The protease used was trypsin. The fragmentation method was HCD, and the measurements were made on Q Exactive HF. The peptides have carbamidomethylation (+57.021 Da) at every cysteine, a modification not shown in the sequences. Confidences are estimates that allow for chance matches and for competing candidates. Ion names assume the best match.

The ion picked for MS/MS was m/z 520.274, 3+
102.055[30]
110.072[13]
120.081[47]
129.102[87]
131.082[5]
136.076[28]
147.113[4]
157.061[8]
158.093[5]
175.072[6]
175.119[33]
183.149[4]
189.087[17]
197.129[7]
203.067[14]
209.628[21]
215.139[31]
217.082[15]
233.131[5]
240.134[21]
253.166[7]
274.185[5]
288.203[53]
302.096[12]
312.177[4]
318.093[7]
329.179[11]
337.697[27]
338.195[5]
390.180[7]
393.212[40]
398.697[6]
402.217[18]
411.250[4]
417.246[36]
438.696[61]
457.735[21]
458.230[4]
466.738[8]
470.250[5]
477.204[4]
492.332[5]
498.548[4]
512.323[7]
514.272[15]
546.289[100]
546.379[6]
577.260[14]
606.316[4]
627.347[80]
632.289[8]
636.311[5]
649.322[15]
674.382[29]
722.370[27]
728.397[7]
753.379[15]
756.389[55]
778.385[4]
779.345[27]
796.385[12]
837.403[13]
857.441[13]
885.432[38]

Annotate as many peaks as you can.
[(175.119, "y1"), (288.203, "y2"), (417.246, "y3"), (546.289, "y4"), (674.382, "y5"), (337.697, "y5^2"), (402.217, "y6^2"), (466.738, "y7^2"), (512.323, "b4"), (627.347, "b5"), (756.389, "b6"), (885.432, "b7"), (636.311, "b10^2"), (158.093, "y1-17"), (329.179, "y5-17^2"), (393.212, "y6-18^2"), (457.735, "y7-18^2"), (458.230, "y7-17^2"), (253.166, "b2-17"), (728.397, "a6"), (857.441, "a7"), (514.272, "precursor-18^3"), (102.055, "immonium E")]

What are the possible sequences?
#1 LRELDEEKEELR 99%

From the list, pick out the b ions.
b4, b5, b6, b7 and b10.

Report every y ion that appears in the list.
y1, y2, y3, y4, y5, y6 and y7.